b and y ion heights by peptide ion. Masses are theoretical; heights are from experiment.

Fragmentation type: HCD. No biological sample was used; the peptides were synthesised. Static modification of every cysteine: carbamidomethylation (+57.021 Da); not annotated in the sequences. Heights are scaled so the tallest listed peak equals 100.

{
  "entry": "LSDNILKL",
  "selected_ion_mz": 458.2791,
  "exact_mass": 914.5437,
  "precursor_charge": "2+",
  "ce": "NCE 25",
  "m_z": [132.102, 201.123, 260.197, 316.150, 358.221, 373.281, 392.732, 401.737, 430.193, 486.365, 543.277, 600.408, 656.361, 715.435, 784.456, 802.467],
  "int": [18, 26, 35, 3, 1, 16, 4, 3, 13, 6, 22, 11, 14, 56, 13, 100],
  "assignment": ["y1", "b2", "y2", "b3", "y6^2", "y3", "b7^2", "y7^2", "b4", "y4", "b5", "y5", "b6", "y6", "b7", "y7"]
}

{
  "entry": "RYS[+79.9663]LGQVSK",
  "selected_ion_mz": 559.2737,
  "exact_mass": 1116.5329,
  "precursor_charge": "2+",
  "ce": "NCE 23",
  "m_z": [147.113, 234.145, 320.172, 333.213, 393.171, 461.272, 486.221, 487.170, 518.293, 600.254, 631.377, 657.276, 785.334, 798.376, 884.403, 971.435],
  "int": [35, 100, 38, 32, 4, 4, 14, 11, 26, 6, 52, 14, 40, 25, 72, 18],
  "assignment": ["y1", "y2", "b2", "y3", "b6^2", "y4", "b8^2", "b3", "y5", "b4", "y6", "b5", "b6", "y7", "b7", "b8"]
}

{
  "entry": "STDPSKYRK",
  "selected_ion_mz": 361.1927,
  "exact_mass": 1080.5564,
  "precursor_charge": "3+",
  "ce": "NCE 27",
  "m_z": [147.113, 189.087, 304.114, 341.206, 389.732, 447.246, 466.277, 497.769, 594.372, 681.404, 778.457],
  "int": [2, 9, 1, 5, 100, 26, 8, 22, 7, 13, 7],
  "assignment": ["y1", "b2", "b3", "y5^2", "y6^2", "y7^2", "y3", "y8^2", "y4", "y5", "y6"]
}

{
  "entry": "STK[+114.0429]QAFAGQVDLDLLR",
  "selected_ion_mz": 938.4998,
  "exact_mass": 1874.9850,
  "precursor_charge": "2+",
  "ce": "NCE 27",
  "m_z": [175.119, 189.087, 288.203, 401.287, 431.225, 516.314, 559.283, 629.398, 630.321, 744.425, 777.389, 843.493, 844.460, 848.426, 894.984, 905.448, 971.552, 1028.573, 1033.506, 1099.611, 1132.575, 1246.679, 1317.716, 1360.686, 1445.775, 1475.713, 1588.797, 1701.881],
  "int": [13, 1, 8, 20, 35, 12, 16, 20, 23, 27, 24, 24, 39, 25, 5, 6, 14, 100, 7, 89, 8, 88, 80, 3, 44, 4, 2, 2],
  "assignment": ["y1", "b2", "y2", "y3", "b3", "y4", "b4", "y5", "b5", "y6", "b6", "y7", "y14^2", "b7", "y15^2", "b8", "y8", "y9", "b9", "y10", "b10", "y11", "y12", "b12", "y13", "b13", "b14", "b15"]
}

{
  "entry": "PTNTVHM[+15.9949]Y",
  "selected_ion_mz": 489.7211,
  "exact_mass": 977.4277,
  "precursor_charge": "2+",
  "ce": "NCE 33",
  "m_z": [182.081, 199.108, 313.151, 325.666, 329.117, 399.184, 414.198, 466.175, 513.267, 565.244, 650.326, 666.292, 780.334, 881.382],
  "int": [20, 42, 12, 73, 39, 24, 18, 100, 17, 16, 23, 18, 52, 66],
  "assignment": ["y1", "b2", "b3", "b6^2", "y2", "b7^2", "b4", "y3", "b5", "y4", "b6", "y5", "y6", "y7"]
}

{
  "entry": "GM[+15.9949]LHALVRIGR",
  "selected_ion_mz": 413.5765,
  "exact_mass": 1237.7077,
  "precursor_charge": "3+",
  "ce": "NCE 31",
  "m_z": [175.119, 205.064, 232.140, 300.701, 345.224, 357.243, 392.761, 461.291, 517.833, 713.478, 784.515],
  "int": [6, 13, 2, 4, 5, 8, 60, 100, 68, 3, 4],
  "assignment": ["y1", "b2", "y2", "y5^2", "y3", "y6^2", "y7^2", "y8^2", "y9^2", "y6", "y7"]
}

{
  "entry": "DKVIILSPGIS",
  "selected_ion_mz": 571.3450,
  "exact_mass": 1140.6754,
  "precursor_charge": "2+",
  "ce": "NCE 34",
  "m_z": [106.050, 219.134, 244.129, 276.155, 343.198, 373.208, 385.245, 456.282, 460.240, 462.282, 569.366, 573.324, 682.450, 686.408, 769.482, 923.556, 1036.640],
  "int": [17, 17, 12, 4, 18, 100, 1, 35, 47, 2, 28, 1, 20, 2, 16, 24, 2],
  "assignment": ["y1", "y2", "b2", "y3", "b3", "y4", "b7^2", "b4", "y5", "b9^2", "b5", "y6", "b6", "y7", "b7", "b9", "b10"]
}

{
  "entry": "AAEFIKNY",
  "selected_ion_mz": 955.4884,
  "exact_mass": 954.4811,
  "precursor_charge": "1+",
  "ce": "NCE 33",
  "m_z": [143.081, 182.081, 272.124, 296.124, 419.193, 424.219, 532.277, 537.303, 660.372, 684.372, 774.414, 813.414],
  "int": [34, 1, 100, 12, 85, 49, 17, 8, 2, 4, 16, 2],
  "assignment": ["b2", "y1", "b3", "y2", "b4", "y3", "b5", "y4", "b6", "y5", "b7", "y6"]
}

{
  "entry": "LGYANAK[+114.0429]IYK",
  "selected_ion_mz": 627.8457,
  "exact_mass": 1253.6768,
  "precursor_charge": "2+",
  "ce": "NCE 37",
  "m_z": [147.113, 171.113, 310.176, 334.176, 405.213, 423.260, 425.743, 461.261, 542.793, 665.398, 736.435, 832.431, 850.478, 921.515, 1084.579, 1141.600],
  "int": [46, 31, 71, 40, 4, 44, 2, 2, 2, 56, 61, 16, 84, 100, 18, 38],
  "assignment": ["y1", "b2", "y2", "b3", "b4", "y3", "y6^2", "y7^2", "y8^2", "y4", "y5", "b7", "y6", "y7", "y8", "y9"]
}

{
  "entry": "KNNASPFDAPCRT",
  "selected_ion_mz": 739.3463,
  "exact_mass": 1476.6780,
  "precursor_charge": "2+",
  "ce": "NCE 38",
  "m_z": [243.145, 276.167, 357.188, 360.161, 428.225, 436.197, 482.221, 515.257, 533.250, 604.287, 618.277, 719.314, 866.383, 874.405, 945.442, 963.435, 1050.467, 1121.504, 1235.547, 1349.590],
  "int": [9, 4, 3, 12, 3, 3, 3, 4, 21, 100, 1, 7, 5, 2, 2, 45, 19, 8, 7, 5],
  "assignment": ["b2", "y2", "b3", "y6^2", "b4", "y3", "y8^2", "b5", "y4", "y5", "y11^2", "y6", "y7", "b8", "b9", "y8", "y9", "y10", "y11", "y12"]
}

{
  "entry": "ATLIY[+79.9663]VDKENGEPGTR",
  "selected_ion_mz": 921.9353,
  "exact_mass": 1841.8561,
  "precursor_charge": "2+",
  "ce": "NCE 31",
  "m_z": [173.092, 175.119, 286.176, 399.260, 430.241, 616.305, 642.290, 722.809, 730.348, 741.358, 779.351, 835.893, 859.390, 886.417, 987.485, 1102.512, 1201.581, 1413.630, 1444.610, 1557.694],
  "int": [5, 20, 19, 12, 100, 16, 19, 27, 29, 4, 35, 32, 32, 4, 33, 45, 40, 12, 30, 4],
  "assignment": ["b2", "y1", "b3", "b4", "y4", "y6", "b5", "y12^2", "y7", "b6", "y13^2", "y14^2", "y8", "y15^2", "y9", "y10", "y11", "b12", "y12", "y13"]
}